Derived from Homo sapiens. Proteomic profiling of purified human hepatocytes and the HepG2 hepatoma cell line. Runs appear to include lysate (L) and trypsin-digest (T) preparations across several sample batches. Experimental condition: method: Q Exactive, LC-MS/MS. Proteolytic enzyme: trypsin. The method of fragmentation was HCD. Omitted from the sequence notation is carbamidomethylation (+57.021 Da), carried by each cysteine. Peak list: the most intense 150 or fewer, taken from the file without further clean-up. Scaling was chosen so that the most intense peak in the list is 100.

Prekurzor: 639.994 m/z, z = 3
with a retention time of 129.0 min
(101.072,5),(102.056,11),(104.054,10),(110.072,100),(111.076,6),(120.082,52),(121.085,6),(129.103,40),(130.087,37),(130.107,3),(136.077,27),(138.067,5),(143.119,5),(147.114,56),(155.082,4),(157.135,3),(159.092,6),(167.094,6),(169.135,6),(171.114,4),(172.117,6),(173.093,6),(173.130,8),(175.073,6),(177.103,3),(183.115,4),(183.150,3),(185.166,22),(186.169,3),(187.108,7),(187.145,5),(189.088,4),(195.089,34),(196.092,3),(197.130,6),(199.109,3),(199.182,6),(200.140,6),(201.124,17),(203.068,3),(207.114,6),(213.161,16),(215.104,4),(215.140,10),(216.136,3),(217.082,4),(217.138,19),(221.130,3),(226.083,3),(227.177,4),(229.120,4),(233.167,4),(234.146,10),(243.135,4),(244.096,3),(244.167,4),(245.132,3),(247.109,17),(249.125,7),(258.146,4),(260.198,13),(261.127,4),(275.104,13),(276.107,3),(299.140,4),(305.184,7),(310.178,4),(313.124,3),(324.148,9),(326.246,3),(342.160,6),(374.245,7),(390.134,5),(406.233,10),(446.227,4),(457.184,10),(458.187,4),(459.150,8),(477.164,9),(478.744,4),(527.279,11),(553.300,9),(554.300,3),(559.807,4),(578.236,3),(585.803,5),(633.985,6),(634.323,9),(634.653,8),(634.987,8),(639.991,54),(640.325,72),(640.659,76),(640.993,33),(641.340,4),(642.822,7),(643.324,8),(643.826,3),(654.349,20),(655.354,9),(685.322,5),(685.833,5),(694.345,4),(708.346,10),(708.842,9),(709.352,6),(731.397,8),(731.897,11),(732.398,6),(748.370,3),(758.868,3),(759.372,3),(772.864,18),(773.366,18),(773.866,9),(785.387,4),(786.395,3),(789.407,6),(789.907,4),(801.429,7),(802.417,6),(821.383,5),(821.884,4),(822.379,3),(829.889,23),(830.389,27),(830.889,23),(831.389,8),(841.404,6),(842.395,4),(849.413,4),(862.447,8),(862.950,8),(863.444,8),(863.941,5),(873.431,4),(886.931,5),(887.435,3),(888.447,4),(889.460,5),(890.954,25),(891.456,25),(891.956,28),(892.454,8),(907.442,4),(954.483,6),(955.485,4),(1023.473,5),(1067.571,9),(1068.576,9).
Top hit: HGFDTLERLTGGMENIK - 0.99
Formula: C82H132N24O27S
Monoisotopic mass: 1916.9414 Da
Matched intensity: 65%
Bond coverage: 13 of 16
Protein match: Molybdenum cofactor sulfurase (MOCOS, Q96EN8)
Protein positions: 330-346
Taxon: Homo sapiens
Neutral mass: 1916.960 Da
Interpreted peaks: 147.114 (y1 +K), 260.198 (y2 +I), 374.245 (y3 +N), 634.323 (y5 +ME), 748.370 (y7 +GG), 849.413 (y8 +T), 559.807 (y10(2+) +RL), 731.397 (y13(2+) +TLE), 862.447 (y15(2+) +FD), 890.954 (y16(2+) +G), 195.089 (b2 +HG), 342.160 (b3 +F), 457.184 (b4 +D), 478.744 (b8(2+)), 585.803 (b10(2+) +LT), 642.822 (b12(2+) +GG), 708.346 (b13(2+) +M), 772.864 (b14(2+) +E), 829.889 (b15(2+) +N), 129.103 (y1-H2O), 130.087 (y1-NH3), 324.148 (b3-H2O), 821.383 (b15-NH3(2+)), 167.094 (a2), 633.985 (prec-H2O(3+)), 639.991 (prec(3+)), 187.145 (int(TL-CO)), 189.088 (int(DT-CO)), 197.130 (int(TL-H2O)), 215.140 (int(TL)), 217.082 (int(DT)), 226.083 (int(EN-H2O)), 243.135 (int(LE)), 244.096 (int(EN)), 102.056 (imm(E)), 104.054 (imm(M)), 110.072 (imm(H)), 120.082 (imm(F)), 111.076 (imm(H) isotope), 121.085 (imm(F) isotope), 130.107 (y1-H2O isotope), 196.092 (b2 isotope), 458.187 (b4 isotope), 640.325 (prec(3+) isotope), 640.659 (prec(3+) 2nd isotope), 640.993 (prec(3+) 3rd isotope), 643.324 (b12(2+) isotope), 643.826 (b12(2+) 2nd isotope), 708.842 (b13(2+) isotope), 731.897 (y13(2+) isotope), 732.398 (y13(2+) 2nd isotope), 773.366 (b14(2+) isotope), 773.866 (b14(2+) 2nd isotope), 821.884 (b15-NH3(2+) isotope), 822.379 (b15-NH3(2+) 2nd isotope), 830.389 (b15(2+) isotope), 830.889 (b15(2+) 2nd isotope), 831.389 (b15(2+) 3rd isotope), 862.950 (y15(2+) isotope), 863.444 (y15(2+) 2nd isotope), 863.941 (y15(2+) 3rd isotope), 891.456 (y16(2+) isotope), 891.956 (y16(2+) 2nd isotope), 892.454 (y16(2+) 3rd isotope)